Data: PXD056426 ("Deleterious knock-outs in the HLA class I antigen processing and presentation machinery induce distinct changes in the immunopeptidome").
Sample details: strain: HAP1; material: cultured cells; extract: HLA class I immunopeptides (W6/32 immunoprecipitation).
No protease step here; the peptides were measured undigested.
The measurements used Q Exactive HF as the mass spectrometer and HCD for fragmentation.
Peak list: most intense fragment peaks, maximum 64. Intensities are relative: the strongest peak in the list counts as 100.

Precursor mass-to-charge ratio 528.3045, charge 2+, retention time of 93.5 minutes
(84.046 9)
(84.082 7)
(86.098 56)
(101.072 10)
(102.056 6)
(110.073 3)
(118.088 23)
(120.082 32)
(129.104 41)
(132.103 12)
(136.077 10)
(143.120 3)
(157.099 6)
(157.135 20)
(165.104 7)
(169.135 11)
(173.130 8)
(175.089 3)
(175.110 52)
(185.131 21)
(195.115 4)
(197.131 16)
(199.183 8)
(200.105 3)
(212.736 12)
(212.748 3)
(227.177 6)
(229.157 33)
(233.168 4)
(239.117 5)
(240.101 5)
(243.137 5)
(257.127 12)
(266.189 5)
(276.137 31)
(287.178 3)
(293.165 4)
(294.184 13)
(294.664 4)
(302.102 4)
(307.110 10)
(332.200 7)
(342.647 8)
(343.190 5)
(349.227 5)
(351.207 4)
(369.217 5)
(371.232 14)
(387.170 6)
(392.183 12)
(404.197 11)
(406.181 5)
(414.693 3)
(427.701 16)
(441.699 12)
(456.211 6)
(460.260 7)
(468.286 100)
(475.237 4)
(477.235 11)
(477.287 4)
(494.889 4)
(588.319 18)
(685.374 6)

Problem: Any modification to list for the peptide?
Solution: No modification to report.

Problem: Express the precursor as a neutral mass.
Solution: 1054.594 Da, which is the difference m/z − 1.00728 multiplied by 2.

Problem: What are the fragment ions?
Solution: 84.05 -> imm(Q-NH3), 86.10 -> imm(L/I), 101.07 -> imm(Q), 118.09 -> y1, 120.08 -> imm(F), 157.10 -> y2-H2O, 157.14 -> a2, 169.14 -> internal PV-CO, 175.11 -> y2, 185.13 -> b2, 195.12 -> internal PP, 197.13 -> internal PV, 257.13 -> internal QQ, 276.14 -> internal FQ, 294.18 -> internal PPV, 332.20 -> b3, 351.21 -> internal PPVG, 371.23 -> y4, 404.20 -> internal FQQ, 460.26 -> b4, 468.29 -> y5, 588.32 -> b5, 685.37 -> b6

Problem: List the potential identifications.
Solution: AIFQQPPVGV - 99%

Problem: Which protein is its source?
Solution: ATP-dependent RNA helicase DHX30 (DHX30, Q7L2E3), residues 715 to 724.